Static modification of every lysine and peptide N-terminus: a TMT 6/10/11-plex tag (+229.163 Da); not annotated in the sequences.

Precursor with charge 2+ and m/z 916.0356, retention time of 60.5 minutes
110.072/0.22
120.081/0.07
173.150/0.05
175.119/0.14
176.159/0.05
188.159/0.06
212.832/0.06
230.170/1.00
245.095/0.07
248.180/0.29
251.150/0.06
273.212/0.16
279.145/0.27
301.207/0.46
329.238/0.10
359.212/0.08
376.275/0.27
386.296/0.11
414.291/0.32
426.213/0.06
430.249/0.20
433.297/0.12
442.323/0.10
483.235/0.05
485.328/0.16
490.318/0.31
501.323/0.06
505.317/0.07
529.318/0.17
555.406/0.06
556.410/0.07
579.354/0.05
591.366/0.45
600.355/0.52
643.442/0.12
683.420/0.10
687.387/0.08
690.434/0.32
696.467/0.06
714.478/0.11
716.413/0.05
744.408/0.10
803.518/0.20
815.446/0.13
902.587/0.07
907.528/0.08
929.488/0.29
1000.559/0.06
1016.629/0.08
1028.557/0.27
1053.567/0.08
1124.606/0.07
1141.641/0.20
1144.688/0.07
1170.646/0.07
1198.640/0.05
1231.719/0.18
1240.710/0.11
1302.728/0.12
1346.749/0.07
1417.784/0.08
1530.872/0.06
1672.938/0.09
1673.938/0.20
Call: AIADSGANVIVTGGK
P(correct): 99%
Modified residues: only the fixed ones; Chemical formula: C74[13C]8H141N19[15N]2O25; Calculated mass: 1830.0617 Da; Precursor mass error: -2.7 ppm; Bonds covered: 14 of 14
Peaks accounted for:
* 376.275 = y1
* 433.297 = y2
* 490.318 = y3
* 591.366 = y4
* 690.434 = y5
* 803.518 = y6
* 902.587 = y7
* 1016.629 = y8
* 1144.688 = y10
* 1231.719 = y11
* 1346.749 = y12
* 1417.784 = y13
* 1530.872 = y14
* 301.207 = b1
* 414.291 = b2
* 485.328 = b3
* 600.355 = b4
* 687.387 = b5
* 744.408 = b6
* 815.446 = b7
* 929.488 = b8
* 1028.557 = b9
* 1141.641 = b10
* 1240.710 = b11
* 1124.606 = b10-NH3
* 273.212 = a1
* 386.296 = a2
* 716.413 = a6
* 1000.559 = a9
* 907.528 = prec-NH3++
* 230.170 = whole tag

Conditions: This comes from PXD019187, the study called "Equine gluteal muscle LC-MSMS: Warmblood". This one is from Equus caballus. Protease: trypsin. Tandem mass spectra were obtained on Q Exactive HF.